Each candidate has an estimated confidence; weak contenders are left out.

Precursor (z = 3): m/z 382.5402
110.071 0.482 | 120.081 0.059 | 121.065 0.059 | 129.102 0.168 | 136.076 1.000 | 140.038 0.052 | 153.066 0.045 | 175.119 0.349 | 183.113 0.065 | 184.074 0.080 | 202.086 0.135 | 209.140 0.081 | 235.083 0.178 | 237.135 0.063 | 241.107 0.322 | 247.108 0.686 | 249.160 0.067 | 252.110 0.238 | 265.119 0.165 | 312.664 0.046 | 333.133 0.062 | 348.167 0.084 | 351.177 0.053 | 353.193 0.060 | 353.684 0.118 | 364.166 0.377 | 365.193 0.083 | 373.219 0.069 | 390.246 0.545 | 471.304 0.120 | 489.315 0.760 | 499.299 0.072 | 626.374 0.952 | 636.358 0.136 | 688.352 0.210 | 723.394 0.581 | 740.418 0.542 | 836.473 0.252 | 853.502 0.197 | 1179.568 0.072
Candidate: EYLNHVSKR (confident)
Mods: none
Elemental formula: C50H80N16O15
Calculated monoisotopic mass: 1144.5989 Da
Mass error: -0.1 ppm
Bonds covered: 6 of 8
Protein match: Cullin-4A (CUL4A, Q13619)
Precursor neutral mass: 1144.599 Da
Peak labels:
ion	m/z
Imm-H	110.071
Imm-Y	136.076
y1	175.119
internal-HV-CO	209.140
internal-HV	237.135
internal-NH	252.110
a2	265.119
internal-NHV	351.177
internal-LNH	365.193
y3-NH3	373.219
y3	390.246
y4-H2O	471.304
y4	489.315
y5	626.374
y6-NH3	723.394
y6	740.418
y7-NH3	836.473
y7	853.502

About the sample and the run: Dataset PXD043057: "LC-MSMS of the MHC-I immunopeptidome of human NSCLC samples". The sample was sourced from Homo sapiens. The sample: material: lung tumor tissue; clinical group: non-small cell lung carcinoma; extract: MHC class I immunoprecipitation (W6/32), eluted peptides. There was no protease digestion in this experiment. The instrument in this experiment was orbitrap.